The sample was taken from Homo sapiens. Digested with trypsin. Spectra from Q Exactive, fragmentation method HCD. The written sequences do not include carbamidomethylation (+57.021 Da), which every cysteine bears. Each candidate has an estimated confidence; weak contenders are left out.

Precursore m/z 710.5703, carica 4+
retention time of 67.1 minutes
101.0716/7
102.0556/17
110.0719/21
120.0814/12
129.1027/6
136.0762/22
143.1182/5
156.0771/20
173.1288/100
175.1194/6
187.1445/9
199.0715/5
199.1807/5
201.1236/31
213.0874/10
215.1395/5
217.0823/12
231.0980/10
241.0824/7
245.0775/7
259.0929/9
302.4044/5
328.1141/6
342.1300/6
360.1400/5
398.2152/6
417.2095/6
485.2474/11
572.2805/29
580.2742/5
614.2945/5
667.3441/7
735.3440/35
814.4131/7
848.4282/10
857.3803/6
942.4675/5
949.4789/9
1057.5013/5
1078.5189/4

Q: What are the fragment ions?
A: {"101.07": "immonium Q", "102.06": "immonium E", "110.07": "immonium H", "120.08": "immonium F", "136.08": "immonium Y", "156.08": "y1", "173.13": "a2", "187.14": "internal TL-CO", "199.07": "internal TD-H2O", "201.12": "b2", "213.09": "internal ET-H2O", "215.14": "internal TL", "217.08": "internal TD", "231.10": "internal ET", "241.08": "internal EE-H2O", "245.08": "internal DE", "259.09": "internal EE", "342.13": "internal TEE-H2O", "360.14": "internal TEE", "398.22": "y2", "417.21": "internal SSK(gg)", "485.25": "y3", "572.28": "y4", "580.27": "internal YSSK(gg)", "667.34": "b6", "735.34": "y5", "814.41": "b7", "848.43": "y6", "942.47": "b8", "949.48": "y7", "1057.50": "b9", "1078.52": "y8"}

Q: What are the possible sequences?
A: SLLSHEFQDETDTEEETLYSSK(gg)H
Match probability: 99%